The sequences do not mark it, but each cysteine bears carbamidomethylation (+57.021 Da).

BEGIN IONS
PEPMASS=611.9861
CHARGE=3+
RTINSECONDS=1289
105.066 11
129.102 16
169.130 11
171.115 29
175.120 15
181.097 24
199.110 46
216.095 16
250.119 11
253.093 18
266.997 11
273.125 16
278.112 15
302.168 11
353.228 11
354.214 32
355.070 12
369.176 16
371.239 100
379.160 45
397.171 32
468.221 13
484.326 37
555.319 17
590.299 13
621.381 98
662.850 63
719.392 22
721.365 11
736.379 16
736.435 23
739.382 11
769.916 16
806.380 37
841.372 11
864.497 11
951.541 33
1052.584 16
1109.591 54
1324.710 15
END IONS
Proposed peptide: [Gln->pyro-Glu]-QSPTISQGTSKDHIPVR (high, 99%)
PTMs: cyclisation to pyroglutamate on the N-terminus | Calculated mass: 1832.9381 Da | Precursor mass error: -0.9 ppm | Cleavages seen: 11 of 16 | Protein match: Semen coagulum protein (SVP200, A0A7M1IL81) | Taxon: Oryctolagus cuniculus | Order not shown by the fragments: Q1-P3, S6-Q7, K11-D12, P15-V16
Peak assignments: 175.120 y1 | 371.239 y3 | 484.326 y4 | 621.381 y5 | 864.497 y7 | 951.541 y8 | 1052.584 y9 | 1109.591 y10 | 1324.710 y12 | 662.850 y12++ | 719.392 y13++ | 769.916 y14++ | 397.171 b4 | 353.228 y3-H2O | 354.214 y3-NH3 | 278.112 b3-H2O | 379.160 b4-H2O | 369.176 a4 | 216.095 SQ internal | 253.093 DH internal | 302.168 TIS internal | 468.221 SKDH internal

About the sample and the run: The analysed material came from Oryctolagus cuniculus. Experimental condition: strain: paternal line R; material: seminal plasma; extract: 1D SDS-PAGE gel slices, in-gel trypsin digest. Digest: trypsin. Tandem mass spectra were obtained on TripleTOF 5600.